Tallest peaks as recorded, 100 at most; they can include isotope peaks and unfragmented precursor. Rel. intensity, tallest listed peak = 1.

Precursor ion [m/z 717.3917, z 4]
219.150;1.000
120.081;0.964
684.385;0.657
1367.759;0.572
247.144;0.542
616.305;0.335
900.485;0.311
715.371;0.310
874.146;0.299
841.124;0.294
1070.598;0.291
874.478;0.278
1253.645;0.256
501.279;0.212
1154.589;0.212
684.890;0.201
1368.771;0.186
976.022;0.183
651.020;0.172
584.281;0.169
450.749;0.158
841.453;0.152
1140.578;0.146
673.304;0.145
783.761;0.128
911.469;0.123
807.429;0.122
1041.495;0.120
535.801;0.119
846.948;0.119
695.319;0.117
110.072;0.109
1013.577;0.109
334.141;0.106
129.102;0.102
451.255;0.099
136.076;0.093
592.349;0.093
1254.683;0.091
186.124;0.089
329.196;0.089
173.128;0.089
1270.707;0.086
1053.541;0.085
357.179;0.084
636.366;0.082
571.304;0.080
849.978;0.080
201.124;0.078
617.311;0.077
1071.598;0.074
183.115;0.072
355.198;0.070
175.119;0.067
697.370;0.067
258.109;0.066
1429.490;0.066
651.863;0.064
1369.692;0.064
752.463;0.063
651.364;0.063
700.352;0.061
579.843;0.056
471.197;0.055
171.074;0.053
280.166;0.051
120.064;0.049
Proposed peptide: FVVTAADVIHDFAIPSLGIK[Carbamidomethyl]VDATPGR
Reliability: 0.90
Elemental formula: C131H208N34O38
Cleavages seen: 17 of 26
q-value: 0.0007
Source protein: Cytochrome c oxidase subunit 2 (COX2, P00410)
Precursor neutral mass: 2865.538 Da
Residues whose order the peaks leave open: F1-V2, A6-I9, H10-D11, F12-I14, A23-T24, P25-G26
Labelled peaks:
a2: 219.150
imm F: 120.081
y13^2: 684.385
y13: 1367.759
b2: 247.144
y6: 616.305
y8: 900.485
y7: 715.371
y25^3: 874.146
y24^3: 841.124
y10: 1070.598
y25^3+i: 874.478
y5: 501.279
y13^2+i: 684.890
y13+i: 1368.771
y18^2: 976.022
y18^3: 651.020
y8^2: 450.749
y24^3+i: 841.453
y22^3: 783.761
y23^3: 807.429
y10^2: 535.801
imm H: 110.072
y9: 1013.577
internal-DFA: 334.141
y8^2+i: 451.255
y11^2: 592.349
y3: 329.196
internal-VT-CO: 173.128
y12: 1270.707
internal-AADV: 357.179
y16^2: 849.978
internal-VT: 201.124
y6+i: 617.311
y10+i: 1071.598
internal-PSLG: 355.198
y1: 175.119
y7-H2O: 697.370
internal-AAD: 258.109
internal-HDFA: 471.197

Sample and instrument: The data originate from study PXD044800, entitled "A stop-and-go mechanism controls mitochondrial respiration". Organism of origin: Saccharomyces cerevisiae. Experimental condition: material: mitochondria. Digestion enzyme: trypsin. The spectra were recorded on Orbitrap Exploris 480.